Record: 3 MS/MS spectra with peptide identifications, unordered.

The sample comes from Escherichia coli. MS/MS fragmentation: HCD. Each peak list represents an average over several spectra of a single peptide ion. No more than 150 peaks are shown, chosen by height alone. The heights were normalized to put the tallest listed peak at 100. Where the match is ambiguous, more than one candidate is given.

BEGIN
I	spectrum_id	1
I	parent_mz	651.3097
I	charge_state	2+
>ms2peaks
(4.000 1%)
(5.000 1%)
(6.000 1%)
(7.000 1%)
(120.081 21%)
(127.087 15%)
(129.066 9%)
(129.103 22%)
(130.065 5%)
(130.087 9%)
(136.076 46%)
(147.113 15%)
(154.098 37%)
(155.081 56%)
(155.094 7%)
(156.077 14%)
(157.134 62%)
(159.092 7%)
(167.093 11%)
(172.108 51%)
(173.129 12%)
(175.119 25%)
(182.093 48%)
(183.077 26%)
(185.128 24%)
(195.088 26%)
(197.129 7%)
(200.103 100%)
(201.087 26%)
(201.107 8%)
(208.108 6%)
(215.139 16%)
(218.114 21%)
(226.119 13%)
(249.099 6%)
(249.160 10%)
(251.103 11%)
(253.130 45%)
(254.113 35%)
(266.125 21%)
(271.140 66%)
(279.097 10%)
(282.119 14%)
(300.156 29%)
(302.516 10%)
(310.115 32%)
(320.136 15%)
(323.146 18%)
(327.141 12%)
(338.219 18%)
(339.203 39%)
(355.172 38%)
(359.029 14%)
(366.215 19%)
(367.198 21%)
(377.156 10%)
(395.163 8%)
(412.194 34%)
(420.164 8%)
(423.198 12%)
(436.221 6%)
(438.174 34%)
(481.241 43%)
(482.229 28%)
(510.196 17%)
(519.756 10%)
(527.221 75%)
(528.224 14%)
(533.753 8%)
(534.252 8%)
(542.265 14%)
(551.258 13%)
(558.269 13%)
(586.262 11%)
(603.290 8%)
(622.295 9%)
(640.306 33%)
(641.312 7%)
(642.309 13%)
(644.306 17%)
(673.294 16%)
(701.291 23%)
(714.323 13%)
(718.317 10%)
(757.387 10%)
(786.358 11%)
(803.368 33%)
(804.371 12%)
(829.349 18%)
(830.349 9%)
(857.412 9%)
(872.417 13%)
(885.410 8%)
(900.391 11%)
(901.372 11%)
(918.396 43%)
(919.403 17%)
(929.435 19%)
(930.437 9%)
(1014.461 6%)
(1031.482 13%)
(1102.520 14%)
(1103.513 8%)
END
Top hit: QAAIDYIN(deam)GHQA
Confidence: very strong
Also possible: nothing close
Annotation:
136.076,imm Y
157.134,int(AI-CO)
167.093,int(GH-CO)
172.108,a2+
182.093,b2-H2O+
183.077,b2-NH3+
185.128,int(AI)
195.088,int(GH)
200.103,b2+
201.087,y2-NH3+
201.107,b2+ M+1
218.114,y2+
251.103,int(DY-CO)
253.130,b3-H2O+
254.113,b3-NH3+
266.125,int(HQ)
271.140,b3+
279.097,int(DY)
300.156,int(AID)
310.115,int(N(deam)GH)
323.146,int(GHQ)
355.172,y3+
366.215,b4-H2O+
367.198,b4-NH3+
412.194,y4+
423.198,int(IN(deam)GH)
438.174,int(N(deam)GHQ)
481.241,b5-H2O+
482.229,b5-NH3+
510.196,y5-NH3+
527.221,y5+
528.224,y5+ M+1
533.753,b10-H2O++
534.252,b10-H2O++ M+1
640.306,y6+
641.312,y6+ M+1
642.309,prec-H2O++
644.306,b6-H2O+
757.387,b7-H2O+
803.368,y7+
804.371,y7+ M+1
872.417,b8-H2O+
900.391,y8-H2O+
901.372,y8-NH3+
918.396,y8+
919.403,y8+ M+1
929.435,b9-H2O+
930.437,b9-H2O+ M+1
1014.461,y9-NH3+
1031.482,y9+
1102.520,y10+
1103.513,y10+ M+1

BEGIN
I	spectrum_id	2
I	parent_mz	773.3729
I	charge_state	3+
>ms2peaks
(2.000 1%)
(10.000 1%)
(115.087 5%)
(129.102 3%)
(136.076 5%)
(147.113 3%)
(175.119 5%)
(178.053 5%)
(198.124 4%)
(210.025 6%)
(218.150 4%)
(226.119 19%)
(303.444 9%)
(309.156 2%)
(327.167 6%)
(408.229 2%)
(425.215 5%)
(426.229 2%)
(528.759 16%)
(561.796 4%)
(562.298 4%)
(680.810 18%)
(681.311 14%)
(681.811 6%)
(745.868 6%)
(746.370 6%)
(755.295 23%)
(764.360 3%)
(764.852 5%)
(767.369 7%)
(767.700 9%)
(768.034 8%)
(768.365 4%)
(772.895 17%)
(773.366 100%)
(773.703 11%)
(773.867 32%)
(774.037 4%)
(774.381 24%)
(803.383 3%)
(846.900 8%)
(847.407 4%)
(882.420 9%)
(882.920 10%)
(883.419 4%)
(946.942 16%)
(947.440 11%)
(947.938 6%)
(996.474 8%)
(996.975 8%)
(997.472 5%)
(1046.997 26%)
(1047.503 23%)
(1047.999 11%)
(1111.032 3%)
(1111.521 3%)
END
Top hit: PQTVEASDSSNPMVDRSTIQR
Confidence: strong
Also possible: nothing close
Annotation:
175.119,y1+
198.124,a2+
226.119,b2+
309.156,b3-H2O+
327.167,b3+
408.229,b4-H2O+
426.229,b4+
745.868,y13++
746.370,y13++ M+1
767.369,prec-H2O+++
767.700,prec-H2O+++ M+1
768.034,prec-H2O+++ M+2
768.365,prec-H2O+++ M+3
773.366,prec+++
773.703,prec+++ M+1
774.037,prec+++ M+2
803.383,y14++
846.900,y15++
847.407,y15++ M+1
882.420,y16++
882.920,y16++ M+1
883.419,y16++ M+2
946.942,y17++
947.440,y17++ M+1
947.938,y17++ M+2
996.474,y18++
996.975,y18++ M+1
997.472,y18++ M+2
1046.997,y19++
1047.503,y19++ M+1
1047.999,y19++ M+2
1111.032,y20++
1111.521,y20++ M+1

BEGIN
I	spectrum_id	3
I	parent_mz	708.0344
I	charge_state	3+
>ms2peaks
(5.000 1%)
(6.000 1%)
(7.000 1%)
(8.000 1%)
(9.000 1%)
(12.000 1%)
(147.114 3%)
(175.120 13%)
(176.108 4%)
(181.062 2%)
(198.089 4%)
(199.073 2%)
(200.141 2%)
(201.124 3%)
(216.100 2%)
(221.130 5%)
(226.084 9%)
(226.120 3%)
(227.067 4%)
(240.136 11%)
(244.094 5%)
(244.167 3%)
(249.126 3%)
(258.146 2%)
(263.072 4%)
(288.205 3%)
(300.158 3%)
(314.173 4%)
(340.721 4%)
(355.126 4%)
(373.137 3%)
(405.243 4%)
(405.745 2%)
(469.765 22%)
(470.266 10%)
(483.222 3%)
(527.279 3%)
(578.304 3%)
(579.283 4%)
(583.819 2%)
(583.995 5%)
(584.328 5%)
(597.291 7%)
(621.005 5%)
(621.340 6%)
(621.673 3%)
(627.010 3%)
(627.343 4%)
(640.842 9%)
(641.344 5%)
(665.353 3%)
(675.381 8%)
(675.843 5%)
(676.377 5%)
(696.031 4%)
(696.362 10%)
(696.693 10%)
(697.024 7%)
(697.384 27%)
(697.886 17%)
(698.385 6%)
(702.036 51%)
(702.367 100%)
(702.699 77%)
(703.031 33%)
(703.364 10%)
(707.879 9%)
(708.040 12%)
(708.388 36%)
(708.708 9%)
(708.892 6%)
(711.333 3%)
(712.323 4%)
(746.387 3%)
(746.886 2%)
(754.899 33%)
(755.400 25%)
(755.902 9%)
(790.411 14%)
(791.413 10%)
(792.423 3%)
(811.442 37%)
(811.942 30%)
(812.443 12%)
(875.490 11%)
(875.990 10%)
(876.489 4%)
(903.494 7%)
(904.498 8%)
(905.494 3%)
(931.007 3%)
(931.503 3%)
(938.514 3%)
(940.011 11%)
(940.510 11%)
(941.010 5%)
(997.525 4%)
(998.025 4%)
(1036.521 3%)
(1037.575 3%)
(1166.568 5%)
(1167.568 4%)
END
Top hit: QDEKLDINIDEEVHRLR
Confidence: very strong
Also possible: nothing close
Annotation:
175.120,y1+
216.100,a2+
226.084,b2-H2O+
227.067,b2-NH3+
240.136,int(EK-H2O)
244.094,b2+
258.146,int(EK)
288.205,y2+
340.721,y5++
355.126,b3-H2O+
373.137,b3+
405.243,y6++
405.745,y6++ M+1
469.765,y7++
470.266,y7++ M+1
483.222,b4-H2O+
527.279,y8++
583.819,y9++
583.995,y14+++
584.328,y14+++ M+1
597.291,b5-NH3+
627.010,y15+++
627.343,y15+++ M+1
640.842,y10++
641.344,y10++ M+1
665.353,y16+++
697.384,y11++
697.886,y11++ M+1
698.385,y11++ M+2
702.036,prec-H2O+++
702.367,prec-NH3+++
702.699,prec-NH3+++ M+1
703.031,prec-NH3+++ M+2
703.364,prec-NH3+++ M+3
708.040,prec+++
711.333,b6-H2O+
712.323,b6-NH3+
746.387,y12-NH3++
746.886,y12-NH3++ M+1
754.899,y12++
755.400,y12++ M+1
755.902,y12++ M+2
811.442,y13++
811.942,y13++ M+1
812.443,y13++ M+2
875.490,y14++
875.990,y14++ M+1
876.489,y14++ M+2
931.007,y15-H2O++
931.503,y15-NH3++
938.514,y7+
940.011,y15++
940.510,y15++ M+1
941.010,y15++ M+2
997.525,y16++
998.025,y16++ M+1
1036.521,y8-NH3+
1166.568,b10-H2O+
1167.568,b10-H2O+ M+1